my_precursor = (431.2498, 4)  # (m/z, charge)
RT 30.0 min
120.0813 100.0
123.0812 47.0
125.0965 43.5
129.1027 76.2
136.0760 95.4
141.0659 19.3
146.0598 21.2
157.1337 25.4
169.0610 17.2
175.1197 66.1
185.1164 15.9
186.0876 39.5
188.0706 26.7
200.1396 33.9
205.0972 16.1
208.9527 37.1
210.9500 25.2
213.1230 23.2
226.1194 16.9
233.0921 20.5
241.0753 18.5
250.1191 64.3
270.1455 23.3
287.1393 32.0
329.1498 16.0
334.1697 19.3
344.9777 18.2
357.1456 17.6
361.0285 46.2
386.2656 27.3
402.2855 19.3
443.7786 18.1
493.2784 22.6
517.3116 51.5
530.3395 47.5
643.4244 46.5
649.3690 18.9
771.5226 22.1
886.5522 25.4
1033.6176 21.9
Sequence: NYLANIFDKLQVKR
ID confidence: confident, 99%
PTMs: none; Chemical formula: C79H128N22O21; Bond coverage: 7 of 13; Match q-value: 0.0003; Observed mass: 1720.970 Da; Order taken from the database: N1-I6, V12-K13
Peak assignments:
mz,ion
120.0813,immonium F
136.0760,immonium Y
175.1197,y1
186.0876,int(AN)
250.1191,a2
386.2656,y6^2
402.2855,y3
443.7786,y7^2
517.3116,y8^2
530.3395,y4
643.4244,y5
771.5226,y6
886.5522,y7
1033.6176,y8

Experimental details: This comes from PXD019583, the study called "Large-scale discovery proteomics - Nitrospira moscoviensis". The sample is from Nitrospira moscoviensis. Experimental condition: strain: M-1; genome: NZ_CP011801.1; material: cells; medium: NOB mineral salts medium with nitrite; setting: membrane bioreactor, steady state; extract: membrane protein fraction (DDM solubilised). The sample was digested using trypsin. Instrument = Q Exactive.